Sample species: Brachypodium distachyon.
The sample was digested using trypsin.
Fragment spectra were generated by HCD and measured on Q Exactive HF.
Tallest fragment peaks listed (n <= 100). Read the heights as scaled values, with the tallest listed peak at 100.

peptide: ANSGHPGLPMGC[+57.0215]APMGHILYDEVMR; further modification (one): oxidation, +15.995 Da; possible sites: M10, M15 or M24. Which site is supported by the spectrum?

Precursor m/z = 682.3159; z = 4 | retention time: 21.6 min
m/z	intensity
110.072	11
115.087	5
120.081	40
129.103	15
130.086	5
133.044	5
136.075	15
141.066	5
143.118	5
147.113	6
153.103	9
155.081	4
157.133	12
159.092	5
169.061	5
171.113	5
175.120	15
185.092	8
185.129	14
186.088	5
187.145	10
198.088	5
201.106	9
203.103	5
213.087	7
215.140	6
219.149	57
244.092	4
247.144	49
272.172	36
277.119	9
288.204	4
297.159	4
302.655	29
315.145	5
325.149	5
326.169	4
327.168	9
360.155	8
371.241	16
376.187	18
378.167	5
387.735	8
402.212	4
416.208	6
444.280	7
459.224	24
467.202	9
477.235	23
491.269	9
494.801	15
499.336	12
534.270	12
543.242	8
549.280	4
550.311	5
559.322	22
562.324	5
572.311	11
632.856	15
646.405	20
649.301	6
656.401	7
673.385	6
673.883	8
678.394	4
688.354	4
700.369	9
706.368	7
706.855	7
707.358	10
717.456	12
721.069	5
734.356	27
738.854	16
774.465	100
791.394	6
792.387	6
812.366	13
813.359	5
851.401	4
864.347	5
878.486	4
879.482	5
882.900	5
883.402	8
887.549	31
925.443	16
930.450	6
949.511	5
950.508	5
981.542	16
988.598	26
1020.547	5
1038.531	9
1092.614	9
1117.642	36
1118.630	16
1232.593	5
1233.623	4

Site assignment: M15 (ANSGHPGLPMGC[+57.0215]APM[+15.9949]GHILYDEVMR). Looking at y12^2 at 738.854 and y15^2 at 882.900, the match is with M15, not with M10. With the modification on M15 there is a fit to y4 at 534.270, y6 at 812.366 and y7 at 925.443; with it on M24 there is not.

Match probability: 99%
Fragment matches: 175.120 is y1; 534.270 is y4; 649.301 is y5; 325.149 is y5^2; 812.366 is y6; 925.443 is y7; 1038.531 is y8; 1232.593 is y10; 738.854 is y12^2; 882.900 is y15^2; 186.088 is b2; 467.202 is b5; 734.356 is b8; 416.208 is b9^2; 706.855 is y12-CH4SO^2; 169.061 is b2-NH3; 706.368 is a8; 110.072 is imm H; 133.044 is imm C(cam); 136.075 is imm Y; 707.358 is y12-CH4SO^2 M+1; 883.402 is y15^2 M+1
Probably mixed in: VFETIGAFKVPR (2+), giving 247.144 is b2; 272.172 is y2; 371.241 is y3; 376.187 is b3; 477.235 is b4; 499.336 is y4; 646.405 is y5; 774.465 is y7; 887.549 is y8; 988.598 is y9; 1092.614 is b10; 1117.642 is y10